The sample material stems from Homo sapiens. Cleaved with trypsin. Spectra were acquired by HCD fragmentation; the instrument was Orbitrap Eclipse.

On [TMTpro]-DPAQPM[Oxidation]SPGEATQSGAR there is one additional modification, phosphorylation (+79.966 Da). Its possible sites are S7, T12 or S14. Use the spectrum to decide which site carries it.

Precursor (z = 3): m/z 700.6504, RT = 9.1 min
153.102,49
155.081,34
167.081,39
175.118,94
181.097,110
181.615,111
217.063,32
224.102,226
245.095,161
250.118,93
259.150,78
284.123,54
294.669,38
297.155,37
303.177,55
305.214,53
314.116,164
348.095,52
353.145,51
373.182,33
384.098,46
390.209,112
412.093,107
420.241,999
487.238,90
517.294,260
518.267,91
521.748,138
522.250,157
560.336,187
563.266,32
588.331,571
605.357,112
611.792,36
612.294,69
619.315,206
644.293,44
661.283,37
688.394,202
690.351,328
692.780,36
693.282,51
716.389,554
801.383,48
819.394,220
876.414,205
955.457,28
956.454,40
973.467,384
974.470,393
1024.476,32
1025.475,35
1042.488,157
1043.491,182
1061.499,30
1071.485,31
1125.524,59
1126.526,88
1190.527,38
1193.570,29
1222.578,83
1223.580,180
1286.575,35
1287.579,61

The modification must be on S7, not on T12, to fit y7 at 690.351, y8 at 819.394 and y10 at 973.467. Supporting ion data: y7 at 690.351, y8 at 819.394 and y10 at 973.467. Fit: S7, not S14. The peptide is [TMTpro]-DPAQPM[Oxidation]S[Phospho]PGEATQSGAR, with the modification on S7.

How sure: 99%
What each peak is: 155.081 is int PG | 175.118 is y1 | 245.095 is int PM[Oxidation] | 284.123 is int PGE | 297.155 is int PAQ | 303.177 is y3 | 305.214 is tag ion | 373.182 is y4-NH3 | 390.209 is y4 | 412.093 is int PM[Oxidation]S[Phospho] | 420.241 is b1 | 487.238 is y10²⁺ | 517.294 is b2 | 518.267 is y5 | 521.748 is y11-H3PO4²⁺ | 522.250 is y11-H3PO4²⁺ iso1 | 560.336 is a3 | 588.331 is b3 | 619.315 is y6 | 688.394 is a4 | 690.351 is y7 | 692.780 is y13²⁺ | 693.282 is y13²⁺ iso1 | 716.389 is b4 | 801.383 is y8-H2O | 819.394 is y8 | 876.414 is y9 | 955.457 is y10-H2O | 973.467 is y10 | 974.470 is y10 iso1 | 1042.488 is y11-H3PO4 | 1043.491 is y11-H3PO4 iso1 | 1286.575 is y13-H3PO4